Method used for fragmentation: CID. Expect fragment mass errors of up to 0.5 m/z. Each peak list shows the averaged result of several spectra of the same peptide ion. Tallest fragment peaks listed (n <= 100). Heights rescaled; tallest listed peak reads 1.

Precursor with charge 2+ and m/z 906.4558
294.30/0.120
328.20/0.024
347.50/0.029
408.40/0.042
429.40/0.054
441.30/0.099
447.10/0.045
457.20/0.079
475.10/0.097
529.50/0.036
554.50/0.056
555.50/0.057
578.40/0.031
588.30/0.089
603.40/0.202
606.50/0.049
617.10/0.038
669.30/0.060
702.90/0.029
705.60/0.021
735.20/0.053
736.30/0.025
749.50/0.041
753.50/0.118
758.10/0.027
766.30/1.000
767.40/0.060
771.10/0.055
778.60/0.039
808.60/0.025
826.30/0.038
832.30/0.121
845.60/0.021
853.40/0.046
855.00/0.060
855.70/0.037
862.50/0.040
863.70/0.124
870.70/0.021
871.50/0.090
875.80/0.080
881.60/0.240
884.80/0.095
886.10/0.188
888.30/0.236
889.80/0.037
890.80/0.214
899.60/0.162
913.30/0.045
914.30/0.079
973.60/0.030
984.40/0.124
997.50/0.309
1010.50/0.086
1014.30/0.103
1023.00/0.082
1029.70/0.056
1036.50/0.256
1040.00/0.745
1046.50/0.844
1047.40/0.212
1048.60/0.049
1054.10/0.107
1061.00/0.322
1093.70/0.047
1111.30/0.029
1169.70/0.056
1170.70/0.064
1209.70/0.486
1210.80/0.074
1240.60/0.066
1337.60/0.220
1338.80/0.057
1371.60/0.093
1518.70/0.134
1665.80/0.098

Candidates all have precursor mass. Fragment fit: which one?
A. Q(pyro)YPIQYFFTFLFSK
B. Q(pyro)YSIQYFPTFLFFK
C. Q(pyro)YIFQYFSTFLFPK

B: Q(pyro)YSIQYFPTFLFFK. Per candidate, the matched b and y ions number 3 for A, 17 for B and 3 for C.

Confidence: almost certain
Peak labels: 294.30 -> y2, 441.30 -> y3, 447.10 -> a4, 457.20 -> b4-18, 475.10 -> b4, 554.50 -> y4, 603.40 -> b5, 669.30 -> y10^2, 749.50 -> b6-17, 766.30 -> b6, 767.40 -> b6 isotope, 881.60 -> y7-18, 899.60 -> y7, 913.30 -> b7, 1010.50 -> b8, 1029.70 -> y8-17, 1046.50 -> y8, 1047.40 -> y8 isotope, 1093.70 -> b9-18, 1209.70 -> y9, 1210.80 -> y9 isotope, 1240.60 -> b10-18, 1337.60 -> y10, 1371.60 -> b11, 1518.70 -> b12, 1665.80 -> b13